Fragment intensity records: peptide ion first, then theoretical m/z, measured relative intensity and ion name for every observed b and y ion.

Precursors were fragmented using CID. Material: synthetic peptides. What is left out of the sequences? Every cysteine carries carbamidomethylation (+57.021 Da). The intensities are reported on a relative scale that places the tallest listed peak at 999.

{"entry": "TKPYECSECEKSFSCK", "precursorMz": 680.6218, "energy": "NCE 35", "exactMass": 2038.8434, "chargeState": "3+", "mass_to_charge": [230.150,271.126,307.143,310.158,327.203,378.689,390.173,394.175,433.689,443.210,490.266,498.211,523.226,541.244,619.309,628.276,631.263,706.795,711.278,750.311,756.371,775.800,779.339,823.845,857.331,866.371,885.413,905.858,995.414,1045.444,1155.445,1174.487,1261.519,1284.487,1412.582,1421.549,1550.592,1646.682,1713.655], "height": [32,1,2,2,1,2,3,4,1,2,2,2,6,5,13,28,7,3,18,2,6,23,1,2,24,1,3,999,2,3,1,1,2,2,1,2,1,1,1], "ion": ["b2","y4++","y2","b5++","b3","y6++","b6++","y3","b7++","y7++","b4","b8++","y8++","y4","b5","y5","y10++","b11++","y11++","b12++","y6","y12++","b6","b13++","y13++","b7","y7","y14++","b8","y8","b9","y9","y10","b10","b11","y11","y12","b13","y13"]}

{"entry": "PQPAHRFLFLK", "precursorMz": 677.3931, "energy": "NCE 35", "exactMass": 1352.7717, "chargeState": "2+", "mass_to_charge": [226.119,260.197,266.137,323.171,334.213,344.188,394.208,407.265,412.263,417.722,474.264,480.793,516.311,520.349,531.267,547.798,564.837,604.340,628.867,667.418,687.369,823.519,834.437,947.521,960.578,1031.615,1094.589,1128.668,1207.673,1256.726], "height": [130,25,1,4,1,1,12,52,3,5,19,13,9,21,25,163,999,341,50,112,27,44,15,98,63,22,74,700,45,3], "ion": ["b2","y2","b5++","b3","y5++","b6++","b4","y3","y6++","b7++","b8++","y7++","y8++","y4","b5","b9++","y9++","b10++","y10++","y5","b6","y6","b7","b8","y7","y8","b9","y9","b10","y10"]}

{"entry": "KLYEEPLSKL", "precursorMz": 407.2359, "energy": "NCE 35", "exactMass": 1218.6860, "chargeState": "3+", "mass_to_charge": [132.102,174.118,203.128,242.186,260.197,267.650,279.186,332.171,343.708,347.229,380.697,405.250,437.239,460.313,480.755,489.761,534.292,544.803,546.303,557.366,663.335,686.408,760.388,815.451,873.472,960.504], "height": [53,3,6,41,14,8,999,184,13,145,45,1,48,77,33,13,106,54,5,269,340,2,16,1,2,3], "ion": ["y1","y3++","b3++","b2","y2","b4++","y5++","b5++","y6++","y3","b6++","b3","b7++","y4","b8++","y8++","b4","b9++","y9++","y5","b5","y6","b6","y7","b7","b8"]}

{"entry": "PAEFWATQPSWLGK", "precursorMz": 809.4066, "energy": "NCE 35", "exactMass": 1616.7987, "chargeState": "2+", "mass_to_charge": [298.140,317.218,408.224,445.208,458.748,494.267,503.298,587.306,590.330,631.287,660.840,687.382,702.325,725.362,760.880,803.372,815.441,916.489,931.431,987.526,1028.484,1115.516,1173.605,1301.595,1320.674,1414.679,1449.716,1471.700,1520.753], "height": [107,76,2,175,2,1,50,47,31,212,6,999,261,18,17,7,30,443,405,579,12,22,343,64,129,91,54,20,9], "ion": ["b3","y3","y7++","b4","y8++","y9++","y4","y10++","y5","b5","y11++","y6","b6","y12++","y13++","b7","y7","y8","b8","y9","b9","b10","y10","b11","y11","b12","y12","b13","y13"]}